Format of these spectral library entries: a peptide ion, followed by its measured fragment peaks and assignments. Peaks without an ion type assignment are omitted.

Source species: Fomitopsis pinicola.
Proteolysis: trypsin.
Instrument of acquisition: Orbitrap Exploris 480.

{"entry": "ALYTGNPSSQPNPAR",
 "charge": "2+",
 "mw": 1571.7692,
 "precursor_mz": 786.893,
 "m_z": [136.076, 157.134, 175.119, 185.129, 477.251, 554.305, 769.398, 953.480, 1067.542, 1124.551, 1125.546, 1225.594],
 "intensity": [484, 98, 91, 110, 115, 329, 122, 999, 175, 216, 256, 231],
 "ann": ["Y immonium", "a2", "y1", "b2", "y9²⁺", "y5", "y7", "y9", "y10", "y11", "y11 isotope", "y12"]}
Confidence: 0.99